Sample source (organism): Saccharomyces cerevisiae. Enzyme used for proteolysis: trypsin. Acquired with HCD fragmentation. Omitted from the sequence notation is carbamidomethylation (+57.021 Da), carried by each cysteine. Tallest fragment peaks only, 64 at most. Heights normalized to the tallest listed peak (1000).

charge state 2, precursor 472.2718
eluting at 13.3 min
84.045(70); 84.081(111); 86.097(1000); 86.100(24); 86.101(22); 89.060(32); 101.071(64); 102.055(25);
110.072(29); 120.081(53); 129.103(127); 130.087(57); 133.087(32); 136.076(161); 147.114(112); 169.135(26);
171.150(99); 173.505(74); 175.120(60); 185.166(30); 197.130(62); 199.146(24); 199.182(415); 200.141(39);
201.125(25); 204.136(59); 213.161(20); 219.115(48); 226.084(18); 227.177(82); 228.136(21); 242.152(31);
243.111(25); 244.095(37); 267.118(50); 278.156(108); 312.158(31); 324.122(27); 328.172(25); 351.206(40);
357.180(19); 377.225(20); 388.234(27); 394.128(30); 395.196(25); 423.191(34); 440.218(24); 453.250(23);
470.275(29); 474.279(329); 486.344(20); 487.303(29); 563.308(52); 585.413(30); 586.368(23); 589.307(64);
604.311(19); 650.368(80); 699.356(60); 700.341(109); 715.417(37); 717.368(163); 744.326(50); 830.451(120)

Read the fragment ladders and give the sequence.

The precursor is at m/z 472.2718, its charge is 2+, and its neutral mass is 942.529 Da.

For the y series, read from the C-terminus and start from water plus a proton (19.018):
y1 147.114: +128.096 = K
y2 278.156: +131.042 = M
y3 377.225: +99.069 = V
y4 474.279: +97.054 = P
y5 589.307: +115.028 = D
y6 717.368: +128.061 = Q
y7 830.451: +113.083 = L/I
MH+ exceeds the last y ion by 113.09, corresponding to L/I

This spectrum was matched to LLQDPVMK, which has a computed mass of 942.521 Da. The steps do not tell L from I, so the letters chosen there are not shown by the ladders.

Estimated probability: 99%
Matched peaks:
- 147.114: y1
- 278.156: y2
- 377.225: y3
- 474.279: y4
- 589.307: y5
- 717.368: y6
- 830.451: y7
- 227.177: b2
- 129.103: y1-H2O
- 130.087: y1-NH3
- 699.356: y6-H2O
- 700.341: y6-NH3
- 199.182: a2
- 169.135: internal PV-CO
- 197.130: internal PV
- 242.152: internal LQ
- 244.095: internal QD
- 312.158: internal DPV
- 328.172: internal PVM
- 357.180: internal LQD
- 440.218: internal QDPV
- 84.045: immonium Q-NH3
- 84.081: immonium K-NH3
- 86.097: immonium L/I
- 101.071: immonium Q